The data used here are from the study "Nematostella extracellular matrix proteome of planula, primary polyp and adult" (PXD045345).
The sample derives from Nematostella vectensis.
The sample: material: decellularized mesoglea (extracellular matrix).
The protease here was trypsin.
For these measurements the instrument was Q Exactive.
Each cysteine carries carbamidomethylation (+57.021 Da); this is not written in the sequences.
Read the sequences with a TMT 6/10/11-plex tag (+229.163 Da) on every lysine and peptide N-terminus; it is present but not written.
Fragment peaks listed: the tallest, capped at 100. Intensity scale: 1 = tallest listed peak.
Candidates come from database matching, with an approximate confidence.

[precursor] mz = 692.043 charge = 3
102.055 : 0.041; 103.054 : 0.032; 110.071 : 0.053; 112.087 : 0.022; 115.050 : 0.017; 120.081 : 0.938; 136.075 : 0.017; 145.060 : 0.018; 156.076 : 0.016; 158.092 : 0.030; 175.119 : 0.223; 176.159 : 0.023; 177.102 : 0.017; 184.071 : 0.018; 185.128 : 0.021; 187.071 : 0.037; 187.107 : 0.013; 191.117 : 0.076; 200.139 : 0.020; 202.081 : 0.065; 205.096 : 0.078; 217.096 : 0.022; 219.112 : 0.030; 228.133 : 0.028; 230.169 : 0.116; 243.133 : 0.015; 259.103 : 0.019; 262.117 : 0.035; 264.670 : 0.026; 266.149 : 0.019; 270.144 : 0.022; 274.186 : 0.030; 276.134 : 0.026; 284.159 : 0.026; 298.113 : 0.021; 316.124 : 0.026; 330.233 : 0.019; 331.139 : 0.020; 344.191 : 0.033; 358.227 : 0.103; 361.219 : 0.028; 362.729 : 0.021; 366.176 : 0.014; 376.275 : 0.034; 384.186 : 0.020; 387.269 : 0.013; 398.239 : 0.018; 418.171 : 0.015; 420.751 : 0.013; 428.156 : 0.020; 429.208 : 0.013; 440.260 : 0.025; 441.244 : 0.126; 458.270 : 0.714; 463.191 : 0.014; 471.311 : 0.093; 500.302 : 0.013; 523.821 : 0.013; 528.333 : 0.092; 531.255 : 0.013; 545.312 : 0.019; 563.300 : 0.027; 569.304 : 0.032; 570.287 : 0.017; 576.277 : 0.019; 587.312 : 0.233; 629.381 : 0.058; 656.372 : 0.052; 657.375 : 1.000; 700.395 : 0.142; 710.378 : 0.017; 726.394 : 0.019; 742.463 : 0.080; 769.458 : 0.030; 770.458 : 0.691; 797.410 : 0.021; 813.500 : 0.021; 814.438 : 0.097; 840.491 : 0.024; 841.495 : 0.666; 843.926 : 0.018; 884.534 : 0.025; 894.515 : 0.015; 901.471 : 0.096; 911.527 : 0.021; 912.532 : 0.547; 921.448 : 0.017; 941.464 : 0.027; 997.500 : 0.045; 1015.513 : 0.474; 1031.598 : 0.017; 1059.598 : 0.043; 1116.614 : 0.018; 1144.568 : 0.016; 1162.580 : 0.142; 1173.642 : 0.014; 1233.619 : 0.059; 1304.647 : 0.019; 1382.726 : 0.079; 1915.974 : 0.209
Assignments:
mz,ion
175.119,y1 +R
274.186,y2 +V
361.219,y3 +S
458.270,y4 +P
587.312,y5 +E
700.395,y6 +I
814.438,y7 +N
901.471,y8 +S
1015.513,y10 +GG
1162.580,y11 +F
1233.619,y12 +A
1304.647,y13 +A
358.227,b1 +Q
471.311,b2 +L
528.333,b3 +G
657.375,b4 +E
770.458,b5 +I
841.495,b6 +A
912.532,b7 +A
1059.598,b8 +F
1116.614,b9 +G
1173.642,b10 +G
158.092,y1-NH3
344.191,y3-NH3
440.260,y4-H2O
441.244,y4-NH3
569.304,y5-H2O
570.287,y5-NH3
797.410,y7-NH3
941.464,y9-NH3
997.500,y10-H2O
1144.568,y11-H2O
894.515,b7-H2O
330.233,a1
629.381,a4
742.463,a5
813.500,a6
884.534,a7
1031.598,a8
115.050,int GG
145.060,int GS
177.102,int FG-CO
184.071,int SN-H2O
185.128,int IA
187.071,int GE
187.107,int SV
191.117,int AF-CO
200.139,int NI-CO
202.081,int SN
205.096,int FG
219.112,int AF
228.133,int NI
243.133,int EI
259.103,int GSN
262.117,int FGG
266.149,int PSV-H2O
276.134,int AFG
284.159,int PSV
316.124,int GGSN
102.055,immonium E
112.087,immonium R-NH3
120.081,immonium F
230.169,tag ion
Ranking:
1. QLGEIAAFGGSNIEPSVR (0.99)
Elemental formula: C88[13C]4H149N24[15N]O29; Intensity explained: 88%; Cleavages seen: 17 of 17; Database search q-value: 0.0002; Neutral mass: 2073.107 Da; Order not fixed by the main ion series: none